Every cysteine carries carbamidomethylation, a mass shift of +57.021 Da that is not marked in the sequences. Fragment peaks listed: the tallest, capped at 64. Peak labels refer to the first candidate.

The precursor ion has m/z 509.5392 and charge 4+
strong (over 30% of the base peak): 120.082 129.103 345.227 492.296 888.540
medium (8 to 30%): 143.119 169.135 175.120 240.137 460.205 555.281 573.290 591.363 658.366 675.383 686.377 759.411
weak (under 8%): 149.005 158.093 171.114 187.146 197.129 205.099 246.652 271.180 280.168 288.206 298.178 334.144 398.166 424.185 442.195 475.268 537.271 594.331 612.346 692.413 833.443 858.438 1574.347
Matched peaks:
- 120.082: F immonium
- 143.119: internal-GI-CO
- 158.093: y1-NH3
- 169.135: internal-PV-CO
- 171.114: internal-GI
- 175.120: y1
- 197.129: internal-PV
- 205.099: internal-FG
- 246.652: y4^2+
- 271.180: y2-NH3
- 280.168: internal-PVT-H2O
- 288.206: y2
- 298.178: internal-PVT
- 334.144: internal-FGE
- 345.227: y3
- 442.195: b4-H2O
- 460.205: b4
- 475.268: y4-NH3
- 492.296: y4
- 555.281: b5-H2O
- 573.290: b5
- 591.363: y5
- 675.383: y12^2+
- 686.377: b6
- 692.413: y6
- 833.443: b7
- 888.540: y8
Call: DDKTLLFGEKPVTVFGIR [99%]
Modified residues: none | Formula: C94H151N23O27 | Calculated mass: 2034.1150 Da | Precursor mass error: +6.2 ppm | Share of listed intensity explained: 81% | Bond coverage: 11 of 17 | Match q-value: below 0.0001 | Measured neutral mass: 2034.128 Da | Order not fixed by the main ion series: D1-T4, G8-K10, P11-V12

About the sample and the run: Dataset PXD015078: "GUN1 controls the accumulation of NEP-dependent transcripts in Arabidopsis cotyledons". organism=Arabidopsis thaliana. Sample conditions: strain: Col-0; genotype: wild type; material: seedlings (cotyledons); treatment: lincomycin; time: 6 days after sowing; extract: soluble protein fraction. Digested with trypsin. The spectra were recorded on Q Exactive.